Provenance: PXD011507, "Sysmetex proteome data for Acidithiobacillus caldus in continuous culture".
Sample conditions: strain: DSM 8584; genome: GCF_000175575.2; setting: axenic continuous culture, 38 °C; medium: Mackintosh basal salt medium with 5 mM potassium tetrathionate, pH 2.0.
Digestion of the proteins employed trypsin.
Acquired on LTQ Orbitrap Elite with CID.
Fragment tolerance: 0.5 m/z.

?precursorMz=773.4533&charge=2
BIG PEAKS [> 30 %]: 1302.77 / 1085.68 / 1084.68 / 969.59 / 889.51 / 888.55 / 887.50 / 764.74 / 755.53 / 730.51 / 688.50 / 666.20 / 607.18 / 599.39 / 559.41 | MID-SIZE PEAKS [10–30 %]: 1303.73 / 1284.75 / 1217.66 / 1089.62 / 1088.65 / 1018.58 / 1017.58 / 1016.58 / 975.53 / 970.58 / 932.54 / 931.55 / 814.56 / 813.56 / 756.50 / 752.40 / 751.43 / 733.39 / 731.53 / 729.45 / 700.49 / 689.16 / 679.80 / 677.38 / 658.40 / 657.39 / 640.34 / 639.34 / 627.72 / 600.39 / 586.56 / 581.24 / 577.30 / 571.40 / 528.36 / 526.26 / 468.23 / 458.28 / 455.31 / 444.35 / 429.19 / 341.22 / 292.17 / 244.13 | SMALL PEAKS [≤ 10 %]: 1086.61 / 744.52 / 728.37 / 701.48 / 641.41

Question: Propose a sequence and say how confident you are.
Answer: AVYKDGVLELTLPK (99%)

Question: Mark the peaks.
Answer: {"y10": 1084.68, "y12++": 688.50, "p-H2O++": 764.74, "y9": 969.59, "y10 isotope": 1085.68, "b12": 1302.77, "y11++": 607.18, "b5-H2O": 559.41, "b10": 1088.65, "b5": 577.30, "y9 isotope": 970.58, "b12 isotope": 1303.73, "y7": 813.56, "y2": 244.13, "b10 isotope": 1089.62, "y5": 571.40, "b7": 733.39, "b4-H2O": 444.35, "b9": 975.53, "y4": 458.28, "y7 isotope": 814.56, "y6": 700.49, "b12-H2O": 1284.75}

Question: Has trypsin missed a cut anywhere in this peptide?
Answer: Cleavage was missed after K4, for a total of 1.

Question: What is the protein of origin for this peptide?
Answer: Heat-shock protein Hsp20 (BAE27_12030, A0A1E7YSW6), residues 123 to 136.

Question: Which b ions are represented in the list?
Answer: b5, b7, b9, b10 and b12.

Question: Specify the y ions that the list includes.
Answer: y2, y4, y5, y6, y7, y9, y10, y11 and y12.